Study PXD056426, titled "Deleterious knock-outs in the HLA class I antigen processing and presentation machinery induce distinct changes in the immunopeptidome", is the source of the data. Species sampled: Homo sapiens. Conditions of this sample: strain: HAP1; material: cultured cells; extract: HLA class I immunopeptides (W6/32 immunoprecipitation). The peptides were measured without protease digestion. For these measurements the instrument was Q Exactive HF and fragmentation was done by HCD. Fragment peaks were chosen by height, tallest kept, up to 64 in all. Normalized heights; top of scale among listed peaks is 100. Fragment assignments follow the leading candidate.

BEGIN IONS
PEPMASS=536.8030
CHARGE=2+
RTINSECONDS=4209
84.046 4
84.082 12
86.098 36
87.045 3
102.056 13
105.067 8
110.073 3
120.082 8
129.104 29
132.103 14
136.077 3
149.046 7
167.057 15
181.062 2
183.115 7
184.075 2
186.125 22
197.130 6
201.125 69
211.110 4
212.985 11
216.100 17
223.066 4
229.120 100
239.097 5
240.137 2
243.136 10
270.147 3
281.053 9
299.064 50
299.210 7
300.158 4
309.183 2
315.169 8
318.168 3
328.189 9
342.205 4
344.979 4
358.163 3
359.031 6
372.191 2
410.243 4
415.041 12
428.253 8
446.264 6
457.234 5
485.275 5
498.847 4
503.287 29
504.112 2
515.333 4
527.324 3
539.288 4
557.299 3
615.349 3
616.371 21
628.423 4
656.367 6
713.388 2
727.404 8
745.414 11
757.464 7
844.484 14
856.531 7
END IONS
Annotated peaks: 132.103 (y(1)), 318.168 (y(3)), 446.264 (y(4)), 503.287 (y(5)), 616.371 (y(6)), 745.414 (y(7)), 844.484 (y(8)), 229.120 (b(2)), 328.189 (b(3)), 457.234 (b(4)), 300.158 (y(3)-H2O), 428.253 (y(4)-H2O), 485.275 (y(5)-H2O), 727.404 (y(7)-H2O), 211.110 (b(2)-H2O), 201.125 (a(2)), 186.125 (internal-GK), 243.136 (internal-EI), 299.210 (internal-IGK), 315.169 (internal-GKE), 342.205 (internal-VEI), 358.163 (internal-EVE), 372.191 (internal-GKEG), 84.046 (imm E-H2O), 84.082 (imm K-NH3), 86.098 (imm L/I), 102.056 (imm E)
Match: VEVEIGKEGL
Match probability: 99%
Alternative assignments: none in contention
Formula: C47H81N11O17
Monoisotopic mass: 1071.5812 Da
Cleavages seen: 7 of 9
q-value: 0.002
Protein match: Metal transporter CNNM3 (CNNM3, Q8NE01)
Precursor neutral mass: 1071.591 Da
Residues whose order the peaks leave open: V1-E2, E8-G9